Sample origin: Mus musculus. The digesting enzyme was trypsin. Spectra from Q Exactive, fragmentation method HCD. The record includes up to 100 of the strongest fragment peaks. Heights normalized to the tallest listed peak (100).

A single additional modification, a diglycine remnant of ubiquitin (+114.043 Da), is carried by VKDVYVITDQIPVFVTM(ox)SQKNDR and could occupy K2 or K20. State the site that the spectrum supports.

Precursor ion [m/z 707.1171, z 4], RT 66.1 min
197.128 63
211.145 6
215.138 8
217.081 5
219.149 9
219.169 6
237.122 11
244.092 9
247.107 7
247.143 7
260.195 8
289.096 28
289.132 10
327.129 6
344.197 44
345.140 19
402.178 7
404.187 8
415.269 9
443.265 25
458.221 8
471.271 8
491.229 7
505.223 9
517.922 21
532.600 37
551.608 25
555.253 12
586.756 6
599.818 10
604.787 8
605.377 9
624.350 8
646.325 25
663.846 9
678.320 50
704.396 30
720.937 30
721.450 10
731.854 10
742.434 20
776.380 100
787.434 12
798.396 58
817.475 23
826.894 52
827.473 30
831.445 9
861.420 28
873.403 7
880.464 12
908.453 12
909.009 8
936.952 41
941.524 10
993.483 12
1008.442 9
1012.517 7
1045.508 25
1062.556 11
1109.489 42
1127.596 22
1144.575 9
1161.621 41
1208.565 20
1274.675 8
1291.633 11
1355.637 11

y10++ at 678.320, y12++ at 776.380 and y8 at 1109.489 will fit K20 but will not fit K2. Localized to K20: VKDVYVITDQIPVFVTM(ox)SQK(gg)NDR.

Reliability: 0.99
Peaks accounted for:
211.15: b2-NH3
327.13: int TDQ-H2O
344.20: int PVF
345.14: int TDQ
404.19: y3
443.27: int PVFV
458.22: int ITDQ
517.92: y12+++
555.25: y8++
604.79: y9++
646.33: y4
678.32: y10++
704.40: b6
776.38: y12++
817.48: b7
861.42: y6
1008.44: y7
1109.49: y8
1144.58: b10-NH3
1161.62: b10
1208.57: y9
1291.63: y10-CH4SO
1355.64: y10